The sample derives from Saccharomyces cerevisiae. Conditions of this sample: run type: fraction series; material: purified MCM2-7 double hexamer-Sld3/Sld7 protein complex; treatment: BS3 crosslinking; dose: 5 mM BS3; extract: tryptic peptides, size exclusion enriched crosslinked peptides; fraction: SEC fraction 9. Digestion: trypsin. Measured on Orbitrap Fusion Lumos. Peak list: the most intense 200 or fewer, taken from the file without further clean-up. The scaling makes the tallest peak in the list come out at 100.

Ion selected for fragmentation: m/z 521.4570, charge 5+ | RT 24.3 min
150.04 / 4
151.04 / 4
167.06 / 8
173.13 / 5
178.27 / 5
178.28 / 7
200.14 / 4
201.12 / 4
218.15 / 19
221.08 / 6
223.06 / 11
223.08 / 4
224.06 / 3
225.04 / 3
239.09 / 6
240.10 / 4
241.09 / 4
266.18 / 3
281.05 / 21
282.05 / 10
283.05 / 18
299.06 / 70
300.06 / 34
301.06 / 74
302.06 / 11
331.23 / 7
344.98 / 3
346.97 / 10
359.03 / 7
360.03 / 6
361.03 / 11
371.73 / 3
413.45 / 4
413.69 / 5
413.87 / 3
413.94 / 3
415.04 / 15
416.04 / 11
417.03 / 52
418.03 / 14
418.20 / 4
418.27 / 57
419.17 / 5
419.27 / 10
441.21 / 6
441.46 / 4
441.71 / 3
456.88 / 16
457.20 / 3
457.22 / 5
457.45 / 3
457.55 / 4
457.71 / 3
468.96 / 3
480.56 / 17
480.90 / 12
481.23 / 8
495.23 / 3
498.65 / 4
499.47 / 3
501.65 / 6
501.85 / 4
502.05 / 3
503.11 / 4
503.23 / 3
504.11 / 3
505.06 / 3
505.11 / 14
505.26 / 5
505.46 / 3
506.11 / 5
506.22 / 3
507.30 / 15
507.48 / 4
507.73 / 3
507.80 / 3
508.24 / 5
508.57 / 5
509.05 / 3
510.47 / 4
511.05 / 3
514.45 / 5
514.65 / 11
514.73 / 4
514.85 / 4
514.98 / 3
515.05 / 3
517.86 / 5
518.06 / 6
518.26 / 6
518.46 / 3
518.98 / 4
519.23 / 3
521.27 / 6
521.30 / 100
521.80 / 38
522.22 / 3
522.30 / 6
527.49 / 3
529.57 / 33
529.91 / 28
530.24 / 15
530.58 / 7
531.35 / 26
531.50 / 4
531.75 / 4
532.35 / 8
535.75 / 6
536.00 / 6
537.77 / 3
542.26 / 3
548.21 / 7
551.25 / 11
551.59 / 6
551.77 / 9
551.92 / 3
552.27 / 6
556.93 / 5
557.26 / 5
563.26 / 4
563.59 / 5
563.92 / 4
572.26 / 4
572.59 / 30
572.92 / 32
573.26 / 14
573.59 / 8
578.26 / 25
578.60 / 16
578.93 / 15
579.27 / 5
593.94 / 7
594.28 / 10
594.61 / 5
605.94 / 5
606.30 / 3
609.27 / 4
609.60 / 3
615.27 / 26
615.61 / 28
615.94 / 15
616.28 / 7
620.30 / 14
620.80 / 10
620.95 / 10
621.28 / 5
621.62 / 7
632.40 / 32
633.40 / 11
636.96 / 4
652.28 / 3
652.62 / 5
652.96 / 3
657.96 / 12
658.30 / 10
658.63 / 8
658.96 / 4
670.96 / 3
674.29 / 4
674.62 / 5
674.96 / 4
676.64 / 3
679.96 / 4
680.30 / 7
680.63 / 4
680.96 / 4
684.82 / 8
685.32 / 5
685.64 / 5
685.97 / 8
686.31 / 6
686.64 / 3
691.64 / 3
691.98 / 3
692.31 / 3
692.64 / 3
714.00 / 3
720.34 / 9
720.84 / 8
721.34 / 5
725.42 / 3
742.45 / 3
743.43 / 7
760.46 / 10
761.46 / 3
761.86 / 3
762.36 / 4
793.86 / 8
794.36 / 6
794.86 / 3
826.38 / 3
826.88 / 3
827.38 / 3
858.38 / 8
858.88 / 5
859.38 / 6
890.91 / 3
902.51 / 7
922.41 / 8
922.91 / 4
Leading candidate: M[Oxidation]RDEDRVAIHEAM[Oxidation]EQQTISIAK 99%
Calculated mass: 2602.2479 Da
Intensity explained: 40%
Cleavages seen: 15 of 21
From protein: Minichromosome maintenance protein 5 (MCM5, P29496)
Species: Saccharomyces cerevisiae
Order not shown by the fragments: M1-D3, D5-A8, A21-K22
Fragment assignments: 218.15: y2, 331.23: y3, 418.27: y4, 531.35: y5, 266.18: y5^2, 632.40: y6, 760.46: y7, 419.17: b3, 548.21: b4, 495.23: b8^2, 551.77: b9^2, 620.30: b10^2, 413.87: b10^3, 684.82: b11^2, 456.88: b11^3, 720.34: b12^2, 480.56: b12^3, 793.86: b13^2, 529.57: b13^3, 858.38: b14^2, 572.59: b14^3, 922.41: b15^2, 615.27: b15^3, 657.96: b16^3, 691.64: b17^3, 200.14: y2-H2O, 201.12: y2-NH3, 742.45: y7-H2O, 743.43: y7-NH3, 371.73: y7-H2O^2, 517.86: prec-H2O^5, 518.06: prec-NH3^5, 419.27: y4 13C, 457.22: b11^3 13C, 457.55: b11^3 13C2, 480.90: b12^3 13C, 481.23: b12^3 13C2, 518.26: prec-NH3^5 13C, 518.46: prec-NH3^5 13C2, 529.91: b13^3 13C, 530.24: b13^3 13C2, 530.58: b13^3 13C3, 532.35: y5 13C, 552.27: b9^2 13C, 572.92: b14^3 13C, 573.26: b14^3 13C2, 573.59: b14^3 13C3, 615.61: b15^3 13C, 615.94: b15^3 13C2, 616.28: b15^3 13C3, 620.80: b10^2 13C, 633.40: y6 13C, 658.30: b16^3 13C, 658.63: b16^3 13C2, 658.96: b16^3 13C3, 685.32: b11^2 13C, 691.98: b17^3 13C, 692.31: b17^3 13C2, 692.64: b17^3 13C3, 720.84: b12^2 13C, 721.34: b12^2 13C2, 761.46: y7 13C, 794.36: b13^2 13C, 794.86: b13^2 13C2, 858.88: b14^2 13C, 859.38: b14^2 13C2, 922.91: b15^2 13C